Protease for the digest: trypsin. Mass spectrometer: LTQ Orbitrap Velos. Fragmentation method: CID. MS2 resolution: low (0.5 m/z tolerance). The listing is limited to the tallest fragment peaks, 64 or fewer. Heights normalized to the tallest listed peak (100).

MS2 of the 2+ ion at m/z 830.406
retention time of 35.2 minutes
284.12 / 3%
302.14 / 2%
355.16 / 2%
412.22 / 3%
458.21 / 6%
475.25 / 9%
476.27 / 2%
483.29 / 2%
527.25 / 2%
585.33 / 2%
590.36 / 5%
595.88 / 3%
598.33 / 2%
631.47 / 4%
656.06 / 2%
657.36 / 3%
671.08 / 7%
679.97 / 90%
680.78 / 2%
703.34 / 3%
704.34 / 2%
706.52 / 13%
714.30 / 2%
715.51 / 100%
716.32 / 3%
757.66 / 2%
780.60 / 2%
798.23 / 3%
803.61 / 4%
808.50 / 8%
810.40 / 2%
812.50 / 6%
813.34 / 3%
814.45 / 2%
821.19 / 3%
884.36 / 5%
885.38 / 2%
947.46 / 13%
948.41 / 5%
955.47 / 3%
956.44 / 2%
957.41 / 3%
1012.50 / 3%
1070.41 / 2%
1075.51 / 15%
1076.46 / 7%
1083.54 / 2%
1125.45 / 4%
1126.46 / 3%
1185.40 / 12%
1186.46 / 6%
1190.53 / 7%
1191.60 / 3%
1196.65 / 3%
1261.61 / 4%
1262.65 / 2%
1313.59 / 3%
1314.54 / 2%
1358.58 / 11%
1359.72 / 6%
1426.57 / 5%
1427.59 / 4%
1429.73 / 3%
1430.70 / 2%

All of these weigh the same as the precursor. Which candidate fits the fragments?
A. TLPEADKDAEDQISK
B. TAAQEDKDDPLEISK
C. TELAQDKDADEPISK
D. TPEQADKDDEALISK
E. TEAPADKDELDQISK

Answer: E

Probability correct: 0.99
Ions assigned: 715.51 y13²⁺; 679.97 y12²⁺; 1075.51 y9; 947.46 y8; 706.52 y13-H2O²⁺; 1185.40 b11; 1358.58 y12; 475.25 y4; 1076.46 y9+i; 1190.53 y10; 1359.72 y12+i; 458.21 y4-NH3; 1186.46 b11+i; 1426.57 b13; 590.36 y5; 948.41 y8+i; 1427.59 b13+i; 631.47 y11²⁺; 1261.61 y11; 703.34 y6; 1191.60 y10+i; 284.12 b3-H2O; 957.41 b9; 595.88 y10²⁺; 1313.59 b12; 1429.73 y13; 1262.65 y11+i; 476.27 y4+i; 302.14 b3; 1070.41 b10; 1430.70 y13+i; 585.33 b6; 1314.54 b12+i; 810.40 b8-H2O; 704.34 y6+i